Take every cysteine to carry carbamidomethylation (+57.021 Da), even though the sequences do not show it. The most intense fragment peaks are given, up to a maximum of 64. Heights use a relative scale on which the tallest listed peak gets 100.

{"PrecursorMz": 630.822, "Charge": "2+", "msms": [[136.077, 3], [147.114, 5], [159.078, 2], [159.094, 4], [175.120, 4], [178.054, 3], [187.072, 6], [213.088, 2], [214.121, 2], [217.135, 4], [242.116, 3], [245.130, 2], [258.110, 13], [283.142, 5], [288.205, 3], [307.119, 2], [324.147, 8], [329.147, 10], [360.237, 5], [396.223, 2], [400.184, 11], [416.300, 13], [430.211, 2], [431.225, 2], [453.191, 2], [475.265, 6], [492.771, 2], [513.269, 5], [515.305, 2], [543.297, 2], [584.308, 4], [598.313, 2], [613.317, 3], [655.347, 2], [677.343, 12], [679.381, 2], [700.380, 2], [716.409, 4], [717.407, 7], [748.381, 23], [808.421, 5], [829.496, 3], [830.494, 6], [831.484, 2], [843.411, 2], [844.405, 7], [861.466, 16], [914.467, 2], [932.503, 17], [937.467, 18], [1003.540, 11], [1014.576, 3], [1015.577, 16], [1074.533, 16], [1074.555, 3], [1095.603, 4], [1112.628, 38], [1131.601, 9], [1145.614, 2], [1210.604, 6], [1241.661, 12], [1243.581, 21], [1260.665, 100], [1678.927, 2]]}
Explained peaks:
ion	m/z
y7	748.381
y9	932.503
y8	861.466
b3	258.110
y6	677.343
b5	400.184
y10	1003.540
b4	329.147
b2	187.072
y4	475.265
y3	360.237
b6	513.269
y1	147.114
b7	584.308
a2	159.078
b8	655.347
internal-AAA	214.121
y12	1145.614
Interpretation: DAAAALAAMN(deam)GRK
Probability: 0.98
Runners-up: none
Chemical formula: C51H89N17O18S | Monoisotopic mass: 1259.6292 Da | Share of listed intensity explained: 29% | Backbone bonds with an ion: 11 of 12 | Protein match: Nucleolysin TIAR (TIAL1, Q01085) | Position in protein: 60-72 | Measured neutral mass: 1259.629 Da | Order taken from the database: G11-R12

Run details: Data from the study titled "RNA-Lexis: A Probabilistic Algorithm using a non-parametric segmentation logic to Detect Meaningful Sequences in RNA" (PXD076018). Sample: Homo sapiens. Proteins were proteolysed with trypsin. Run on Orbitrap Exploris 480. The software merged each recognised isotope cluster into one peak at charge 1.